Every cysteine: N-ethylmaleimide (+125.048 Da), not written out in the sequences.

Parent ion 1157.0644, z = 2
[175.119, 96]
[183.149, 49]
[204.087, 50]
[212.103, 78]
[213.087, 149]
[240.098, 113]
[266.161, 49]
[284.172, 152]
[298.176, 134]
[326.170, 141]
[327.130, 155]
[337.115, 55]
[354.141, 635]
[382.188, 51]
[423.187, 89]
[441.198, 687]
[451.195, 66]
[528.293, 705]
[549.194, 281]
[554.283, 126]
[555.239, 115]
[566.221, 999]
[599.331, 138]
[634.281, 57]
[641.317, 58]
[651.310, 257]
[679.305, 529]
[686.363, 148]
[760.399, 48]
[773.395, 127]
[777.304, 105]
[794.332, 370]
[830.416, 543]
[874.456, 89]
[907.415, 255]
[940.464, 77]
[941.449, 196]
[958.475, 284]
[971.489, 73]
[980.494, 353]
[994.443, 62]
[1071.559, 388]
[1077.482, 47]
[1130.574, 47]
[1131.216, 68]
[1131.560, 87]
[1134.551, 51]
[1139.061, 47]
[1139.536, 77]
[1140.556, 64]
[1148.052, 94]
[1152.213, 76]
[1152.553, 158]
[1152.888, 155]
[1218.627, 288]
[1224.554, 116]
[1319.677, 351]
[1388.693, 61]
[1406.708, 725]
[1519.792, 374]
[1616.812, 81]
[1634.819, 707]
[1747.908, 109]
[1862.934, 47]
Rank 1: (pyro)-QQNPDIDLSTFLQGSSAPFHK
Match confidence: high
Modifications: cyclisation to pyroglutamate on the N-terminus; Calculated monoisotopic mass: 2312.1073 Da; Precursor mass error: +3.0 ppm; Explained intensity: 89%; Backbone bonds with an ion: 17 of 20; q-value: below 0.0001; From protein: Protein mini spindles (msps, Q9VEZ3); Protein positions: 1906-1926; Species: Drosophila melanogaster; Measured neutral mass: 2312.114 Da; Order not shown by the fragments: Q1-Q2, P18-F19, H20-K21
Annotation: y2 = 284.17, y4 = 528.29, y5 = 599.33, y6 = 686.36, y7 = 773.40, y8 = 830.42, y9 = 958.48, y10 = 1071.56, y11 = 1218.63, y12 = 1319.68, y13 = 1406.71, y14 = 1519.79, y14^2 = 760.40, y15 = 1634.82, y16 = 1747.91, y16^2 = 874.46, y17 = 1862.93, y18^2 = 980.49, b2 = 240.10, b3 = 354.14, b4 = 451.20, b5 = 566.22, b6 = 679.31, b7 = 794.33, b8 = 907.42, b9 = 994.44, y2-H2O = 266.16, y9-H2O = 940.46, y9-NH3 = 941.45, y13-H2O = 1388.69, y15-H2O = 1616.81, y18-H2O^2 = 971.49, b3-NH3 = 337.12, b5-NH3 = 549.19, b7-NH3 = 777.30, b10-H2O = 1077.48, b11-H2O = 1224.55, a2 = 212.10, a6 = 651.31, precursor-H2O^2 = 1148.05, int. PD = 213.09, int. PDI = 326.17, int. NPD = 327.13, int. PFH = 382.19, int. PDID = 441.20, int. PDIDL = 554.28, int. PDIDLS = 641.32

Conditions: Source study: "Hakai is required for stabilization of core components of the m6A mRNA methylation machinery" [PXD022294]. Material from Drosophila melanogaster was analysed. Sample details: strain: S2R+; material: cells; genotype: control knockdown (lacZ dsRNA). enzyme=trypsin. Acquired on Q Exactive Plus with HCD.